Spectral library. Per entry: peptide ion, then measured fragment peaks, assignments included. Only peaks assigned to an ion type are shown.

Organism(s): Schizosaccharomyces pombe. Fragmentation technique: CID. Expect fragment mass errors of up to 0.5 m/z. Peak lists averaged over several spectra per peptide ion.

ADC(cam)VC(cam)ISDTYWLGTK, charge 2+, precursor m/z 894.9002
305.20: 8 (y3+) | 418.30: 13 (y4+) | 446.00: 4 (b4+) |
604.40: 25 (y5+) | 606.10: 7 (b5+) | 719.20: 25 (b6+) |
750.40: 3 (y6-NH3+) | 767.40: 12 (y6+) | 801.80: 16 (y13++) |
806.00: 13 (b7+) | 859.30: 24 (y14++) | 868.30: 10 (y7+) |
921.20: 7 (b8+) | 965.50: 5 (y8-H2O+) | 966.40: 5 (y8-NH3+) |
983.40: 28 (y8+) | 984.50: 11 (y8+ iso1) | 1022.30: 7 (b9+) |
1052.40: 11 (y9-H2O+) | 1070.30: 100 (y9+) | 1071.50: 34 (y9+ iso1) |
1165.60: 5 (y10-H2O+) | 1183.60: 30 (y10+) | 1184.40: 9 (y10+ iso1) |
1185.40: 14 (b10+) | 1186.40: 6 (b10+ iso1) | 1325.50: 8 (y11-H2O+) |
1343.60: 52 (y11+) | 1344.60: 20 (y11+ iso1) | 1466.40: 6 (b12-H2O+) |
1484.30: 22 (b12+) | 1485.30: 14 (b12+ iso1) | 1624.50: 2 (b14-H2O+) |
1642.60: 8 (b14+)
Chance of being right: 99%

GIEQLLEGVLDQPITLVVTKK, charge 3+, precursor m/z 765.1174
499.80: 12 (y9++) | 524.20: 6 (b5-NH3+) | 541.20: 8 (b5+) |
555.20: 19 (y10-NH3++ or y10-H2O++) | 563.80: 6 (y10++) | 621.40: 4 (y11++) |
654.30: 8 (b6+) | 678.20: 56 (y12++) | 708.70: 26 (y19+++) |
727.70: 35 (y13++) | 811.60: 10 (y15-H2O++) | 820.60: 88 (y15++) |
877.10: 100 (y16++) | 934.00: 26 (y17++) | 939.50: 8 (b9+) |
940.40: 3 (b9+ iso1) | 997.90: 29 (y18++) | 1052.60: 6 (b10+) |
1061.90: 21 (y19++) | 1126.60: 8 (y10+)
Chance of being right: 99%

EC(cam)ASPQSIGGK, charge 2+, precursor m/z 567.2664
204.20: 3 (y2+) | 244.10: 3 (y3-NH3+) | 261.20: 16 (y3+) |
272.10: 9 (b2-H2O+) | 290.10: 4 (b2+) | 343.10: 9 (b3-H2O+) |
430.10: 40 (b4-H2O+) | 431.10: 4 (b4-H2O+ iso1) | 461.30: 14 (y5+) |
558.00: 65 (parent-H2O++) | 655.30: 6 (b6-H2O+) | 668.40: 3 (y7-H2O+) |
686.40: 100 (y7+) | 687.40: 15 (y7+ iso1) | 773.40: 20 (y8+) |
774.40: 4 (y8+ iso1) | 844.40: 15 (y9+) | 845.50: 4 (y9+ iso1) |
855.40: 4 (b8-H2O+)
Chance of being right: 99%